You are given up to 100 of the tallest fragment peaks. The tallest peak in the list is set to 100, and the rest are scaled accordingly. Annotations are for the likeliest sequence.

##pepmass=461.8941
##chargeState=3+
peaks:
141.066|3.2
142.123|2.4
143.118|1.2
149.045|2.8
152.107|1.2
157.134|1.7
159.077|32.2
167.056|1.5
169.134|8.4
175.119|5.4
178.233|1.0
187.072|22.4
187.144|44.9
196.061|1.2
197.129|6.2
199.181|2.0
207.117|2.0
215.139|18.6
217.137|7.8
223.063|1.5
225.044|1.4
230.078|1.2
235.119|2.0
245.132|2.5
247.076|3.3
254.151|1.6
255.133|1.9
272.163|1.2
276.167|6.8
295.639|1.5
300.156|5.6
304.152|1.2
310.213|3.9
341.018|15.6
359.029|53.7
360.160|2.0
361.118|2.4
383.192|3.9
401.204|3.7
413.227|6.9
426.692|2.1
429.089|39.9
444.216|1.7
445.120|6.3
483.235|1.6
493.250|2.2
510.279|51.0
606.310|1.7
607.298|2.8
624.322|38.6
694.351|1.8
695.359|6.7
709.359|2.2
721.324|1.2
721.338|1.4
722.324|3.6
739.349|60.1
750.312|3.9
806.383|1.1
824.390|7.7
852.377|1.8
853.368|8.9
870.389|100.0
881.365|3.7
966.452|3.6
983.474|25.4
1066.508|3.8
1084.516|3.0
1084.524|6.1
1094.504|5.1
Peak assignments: 870.39 is y_7, 739.35 is y_6, 510.28 is y_4, 187.14 is internal-LT-CO, 624.32 is y_5, 159.08 is a_2, 983.47 is y_8, 187.07 is b_2, 215.14 is internal-LT, 853.37 is y_7-NH3, 217.14 is internal-LM-CO, 413.23 is y_3, 276.17 is y_2, 197.13 is internal-LT-H2O, 1084.52 is y_9, 300.16 is b_3, 175.12 is y_1, 383.19 is b_4-H2O, 1066.51 is y_9-H2O, 401.20 is b_4, 966.45 is y_8-NH3, 722.32 is y_6-NH3, 247.08 is internal-MD, 607.30 is y_5-NH3, 245.13 is internal-LM, 361.12 is internal-MDN, 493.25 is y_4-NH3, 426.69 is y_7-H2O²⁺, 235.12 is internal-PH, 360.16 is internal-LMD, 207.12 is y_3²⁺, 852.38 is y_7-H2O, 606.31 is y_5-H2O, 483.24 is y_8-H2O²⁺, 721.34 is y_6-H2O, 272.16 is a_3, 230.08 is internal-DN, 304.15 is y_5-NH3²⁺
Candidates:
1) DALTLMDNPHTR	confident, 99%
Modifications: none
Calculated mass: 1382.6612 Da
Mass error: -0.6 ppm
Intensity explained: 72%
From protein: CDK5RAP3-like protein (LOC113493437, A0A7E5VG05)
Residues the ladder does not order: D1-A2

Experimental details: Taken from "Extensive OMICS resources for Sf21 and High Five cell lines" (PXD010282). Species in the dataset: Spodoptera frugiperda and Trichoplusia ni. Protease used: trypsin. Fragments with a clear isotope pattern were recalculated as singly charged ions.